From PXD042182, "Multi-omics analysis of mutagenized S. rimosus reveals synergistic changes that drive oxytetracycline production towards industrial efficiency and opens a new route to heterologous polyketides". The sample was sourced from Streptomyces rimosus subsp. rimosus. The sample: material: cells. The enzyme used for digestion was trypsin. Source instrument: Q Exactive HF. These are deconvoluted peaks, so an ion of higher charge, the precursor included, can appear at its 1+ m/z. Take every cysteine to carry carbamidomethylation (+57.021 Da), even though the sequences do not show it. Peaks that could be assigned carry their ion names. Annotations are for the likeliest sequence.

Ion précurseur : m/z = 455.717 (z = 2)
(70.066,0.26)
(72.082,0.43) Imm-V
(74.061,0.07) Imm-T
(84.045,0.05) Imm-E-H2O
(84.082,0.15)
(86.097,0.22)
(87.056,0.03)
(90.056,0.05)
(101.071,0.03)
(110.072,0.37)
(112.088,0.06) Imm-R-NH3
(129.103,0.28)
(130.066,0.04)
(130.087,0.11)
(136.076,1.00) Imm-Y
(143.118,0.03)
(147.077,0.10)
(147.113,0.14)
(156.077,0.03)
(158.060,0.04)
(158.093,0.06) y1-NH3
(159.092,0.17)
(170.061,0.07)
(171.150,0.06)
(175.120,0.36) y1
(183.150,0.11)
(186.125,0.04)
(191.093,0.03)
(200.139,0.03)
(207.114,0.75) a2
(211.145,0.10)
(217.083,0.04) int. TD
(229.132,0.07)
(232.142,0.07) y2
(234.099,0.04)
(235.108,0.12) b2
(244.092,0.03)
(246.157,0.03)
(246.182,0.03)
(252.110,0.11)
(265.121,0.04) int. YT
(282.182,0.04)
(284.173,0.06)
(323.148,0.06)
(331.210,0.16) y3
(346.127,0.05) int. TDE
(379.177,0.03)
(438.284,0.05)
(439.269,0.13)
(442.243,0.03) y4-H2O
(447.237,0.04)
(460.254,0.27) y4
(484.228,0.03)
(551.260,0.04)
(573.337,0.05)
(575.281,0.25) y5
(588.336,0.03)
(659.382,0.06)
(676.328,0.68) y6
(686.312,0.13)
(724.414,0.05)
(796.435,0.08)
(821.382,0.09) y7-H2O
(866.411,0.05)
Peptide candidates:
- AYTDEVGR: near certain
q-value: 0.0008
From protein: Trehalose-phosphate synthase (otsA, A0ABY3Z2D3)
Residues: 344-351
Species: Streptomyces rimosus
Neutral mass: 909.419 Da